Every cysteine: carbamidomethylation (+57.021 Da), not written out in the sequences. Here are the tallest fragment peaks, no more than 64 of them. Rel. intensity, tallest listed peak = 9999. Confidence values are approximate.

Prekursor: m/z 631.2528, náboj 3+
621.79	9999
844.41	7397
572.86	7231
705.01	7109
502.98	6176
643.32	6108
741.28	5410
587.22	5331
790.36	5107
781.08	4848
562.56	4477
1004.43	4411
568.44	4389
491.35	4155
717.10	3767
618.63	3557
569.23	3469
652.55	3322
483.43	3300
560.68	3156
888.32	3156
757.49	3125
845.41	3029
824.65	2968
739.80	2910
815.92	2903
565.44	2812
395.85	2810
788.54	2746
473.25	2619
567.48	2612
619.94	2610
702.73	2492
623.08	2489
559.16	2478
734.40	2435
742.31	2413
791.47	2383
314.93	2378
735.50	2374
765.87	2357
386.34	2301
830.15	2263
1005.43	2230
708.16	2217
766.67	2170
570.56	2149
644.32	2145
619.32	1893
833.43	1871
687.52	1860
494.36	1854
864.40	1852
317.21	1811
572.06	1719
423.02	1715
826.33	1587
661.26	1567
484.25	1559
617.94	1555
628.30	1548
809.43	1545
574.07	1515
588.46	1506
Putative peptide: RCS(+79.97)SGLFCSEHEQSK
Conf.: 75%
Not ruled out: RCSS(+79.97)GLFCSEHEQSK - 20%
The site of the modification is ambiguous.
Source protein: Interleukin-1 receptor-associated kinase 3 (Irak3, Q8K4B2); Species: Mus musculus; Precursor neutral mass: 1890.737 Da
Ion assignments for the leading candidate:
mz,ion
317.21,b2
395.85,b7-H3PO4 2+
423.02,y7 2+
473.25,b4-H3PO4 or y4-H2O
491.35,y4
502.98,y8 2+
568.44,b9 2+
628.30,y5
643.32,b6-H3PO4
644.32,b6-H3PO4 13C
652.55,b11-H3PO4 2+ or y11-H2O 2+
661.26,y11 2+
705.01,y12 2+
717.10,b12-H3PO4 2+
741.28,b6
742.31,b6 13C
757.49,y6
765.87,b12 2+
781.08,b13-H3PO4 2+
788.54,y13 2+
790.36,b7-H3PO4
791.47,b7-H3PO4 13C
824.65,b14-H3PO4 2+
830.15,b13 2+
844.41,y7
845.41,y7 13C
864.40,b14-H2O 2+
888.32,b7
1004.43,y8
1005.43,y8 13C

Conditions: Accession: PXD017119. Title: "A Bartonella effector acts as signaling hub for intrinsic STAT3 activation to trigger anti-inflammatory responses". Sample organism: Mus musculus. Reduction/alkylation, Lys-C and trypsin digestion, C18 desalting, TiO2 phosphopeptide enrichment, LC-MS/MS on LTQ Orbitrap Elite. Sample details: strain: JAWS II; extract: TiO2 phosphopeptide enrichment. The measurements were made on LTQ Orbitrap Elite. Fragments were measured at unit resolution, so match them within 0.5 m/z.